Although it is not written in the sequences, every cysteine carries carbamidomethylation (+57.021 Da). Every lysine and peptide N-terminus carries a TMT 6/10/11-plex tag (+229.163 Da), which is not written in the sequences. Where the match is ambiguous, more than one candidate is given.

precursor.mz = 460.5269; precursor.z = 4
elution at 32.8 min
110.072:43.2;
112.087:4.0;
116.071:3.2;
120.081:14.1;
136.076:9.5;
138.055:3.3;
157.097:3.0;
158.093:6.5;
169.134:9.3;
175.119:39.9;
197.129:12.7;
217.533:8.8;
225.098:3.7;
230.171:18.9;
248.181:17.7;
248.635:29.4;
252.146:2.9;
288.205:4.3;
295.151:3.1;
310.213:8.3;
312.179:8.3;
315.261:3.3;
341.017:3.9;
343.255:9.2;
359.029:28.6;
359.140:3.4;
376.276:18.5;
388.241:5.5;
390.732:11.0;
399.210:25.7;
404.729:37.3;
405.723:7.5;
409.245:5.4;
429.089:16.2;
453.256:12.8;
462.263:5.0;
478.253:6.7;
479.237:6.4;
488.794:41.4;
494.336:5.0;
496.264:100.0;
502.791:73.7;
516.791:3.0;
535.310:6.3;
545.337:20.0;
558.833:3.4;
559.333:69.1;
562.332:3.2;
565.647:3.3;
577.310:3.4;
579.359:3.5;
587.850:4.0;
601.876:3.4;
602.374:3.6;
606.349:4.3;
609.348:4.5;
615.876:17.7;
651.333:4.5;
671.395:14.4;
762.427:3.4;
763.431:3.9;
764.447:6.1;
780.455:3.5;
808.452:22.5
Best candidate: AIQEHPVILLPSHR
Confidence: firm, 98%
Modifications: only the fixed ones
Monoisotopic mass: 1838.0729 Da
Matched intensity: 65%
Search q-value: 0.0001
Source protein: Dihydroxyacetone phosphate acyltransferase (Gnpat, Q9ES71)
Species: Rattus norvegicus
Stretches of unproven order: A1-E4
Identified fragments:
ion	m/z
immonium H	110.072
immonium R-NH3	112.087
y1-NH3	158.093
int. PV-CO	169.134
y1	175.119
int. PV	197.129
int. SH	225.098
whole tag	230.171
y4^2	248.635
y2-NH3	295.151
int. PVI	310.213
y2	312.179
y3	399.210
b5^2	404.729
b6^2	453.256
y4-H2O	478.253
y4-NH3	479.237
y4	496.264
b7^2	502.791
b8^2	559.333
y5	609.348
b9^2	615.876
b4	671.395
a5	780.455
b5	808.452

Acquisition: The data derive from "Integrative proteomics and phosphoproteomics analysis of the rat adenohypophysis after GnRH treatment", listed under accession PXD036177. This sample is of Rattus norvegicus origin. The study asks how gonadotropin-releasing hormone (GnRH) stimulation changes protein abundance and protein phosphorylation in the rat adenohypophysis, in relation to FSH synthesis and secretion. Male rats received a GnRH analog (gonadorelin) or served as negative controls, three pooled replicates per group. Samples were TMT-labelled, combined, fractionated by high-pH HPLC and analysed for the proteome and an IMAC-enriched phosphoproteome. Recorded for this sample: material: adenohypophysis; multiplexed conditions: negative control and GnRH (gonadorelin) treated. Enzyme used for proteolysis: trypsin. Instrument used: Q Exactive HF. Fragmentation used: HCD.